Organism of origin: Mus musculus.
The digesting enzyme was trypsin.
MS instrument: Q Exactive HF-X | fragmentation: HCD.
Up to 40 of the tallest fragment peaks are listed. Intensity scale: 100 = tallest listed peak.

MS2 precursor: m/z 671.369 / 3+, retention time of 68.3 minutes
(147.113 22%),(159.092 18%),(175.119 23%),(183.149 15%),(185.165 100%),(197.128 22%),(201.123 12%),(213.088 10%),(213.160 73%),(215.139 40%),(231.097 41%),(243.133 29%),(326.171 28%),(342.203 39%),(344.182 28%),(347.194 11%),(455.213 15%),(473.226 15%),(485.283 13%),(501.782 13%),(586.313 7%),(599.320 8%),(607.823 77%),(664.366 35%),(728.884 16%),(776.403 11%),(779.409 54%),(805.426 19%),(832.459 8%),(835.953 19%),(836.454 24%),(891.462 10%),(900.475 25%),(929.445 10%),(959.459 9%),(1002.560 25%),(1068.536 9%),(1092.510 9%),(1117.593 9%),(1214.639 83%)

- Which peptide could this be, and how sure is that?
    VLEITELPDGITRVEAEK (prob. 99%)

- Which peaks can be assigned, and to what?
  y1 +K = 147.113 | y3 +AE = 347.194 | y7 = 832.459 | y9 +GI = 1002.560 | y9 2+ = 501.782 | y10 +D = 1117.593 | y11 +P = 1214.639 | y11 2+ = 607.823 | y12 2+ +L = 664.366 | y13 2+ +E = 728.884 | y14 2+ +T = 779.409 | y15 2+ +I = 835.953 | y16 2+ +E = 900.475 | b2 +VL = 213.160 | b3 +E = 342.203 | y16-H2O 2+ = 891.462 | a2 = 185.165 | int. IT-H2O = 197.128 | int. PD = 213.088 | int. IT = 215.139 | int. TE = 231.097 | int. LE = 243.133 | int. LPD = 326.171 | int. EIT = 344.182 | int. ELPD = 455.213 | int. EITE = 473.226 | y15 2+ 13C = 836.454

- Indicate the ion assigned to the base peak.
  You are looking at a2 at m/z 185.165, which corresponds to the first 2 residues (VL), charge 1+, minus CO.